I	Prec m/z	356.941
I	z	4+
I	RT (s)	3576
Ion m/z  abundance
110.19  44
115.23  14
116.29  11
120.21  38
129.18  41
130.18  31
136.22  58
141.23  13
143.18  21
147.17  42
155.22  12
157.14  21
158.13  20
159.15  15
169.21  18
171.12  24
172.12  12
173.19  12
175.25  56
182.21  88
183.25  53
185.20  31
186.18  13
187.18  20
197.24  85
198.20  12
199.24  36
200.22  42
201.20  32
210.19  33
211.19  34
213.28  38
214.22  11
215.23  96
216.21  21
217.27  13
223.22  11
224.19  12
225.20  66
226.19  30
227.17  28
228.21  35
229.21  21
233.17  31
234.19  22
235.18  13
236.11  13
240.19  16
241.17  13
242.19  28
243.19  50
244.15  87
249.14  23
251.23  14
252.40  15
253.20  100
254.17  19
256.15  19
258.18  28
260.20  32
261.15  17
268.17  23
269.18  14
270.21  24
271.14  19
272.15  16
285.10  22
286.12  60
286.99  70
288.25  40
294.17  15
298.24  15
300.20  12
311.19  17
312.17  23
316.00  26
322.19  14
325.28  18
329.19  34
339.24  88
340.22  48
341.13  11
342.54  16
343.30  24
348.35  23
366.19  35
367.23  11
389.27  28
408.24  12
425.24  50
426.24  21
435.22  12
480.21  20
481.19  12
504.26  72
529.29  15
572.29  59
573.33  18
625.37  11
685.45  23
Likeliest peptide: DHINPYLFHLR [very high]
Monoisotopic mass: 1423.7361 Da; Intensity explained: 22%
Fragment annotation: b2 253.20; a2 225.20; y4 572.29; imm. Y 136.22; y1 175.25; y3 425.24; imm. H 110.19; y2 288.25; imm. F 120.21; b3 366.19; y5^2 343.30; y5 685.45; b4 480.21; y4+i 573.33; b3+i 367.23

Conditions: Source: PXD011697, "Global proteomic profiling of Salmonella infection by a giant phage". In terms of species, the sample is from Salmonella phage SPN3US. Experimental condition: material: cells; medium: M9CA medium with glucose. Digestion: trypsin. Spectra from Orbitrap Fusion Lumos. MS2 resolution: low (0.5 m/z tolerance).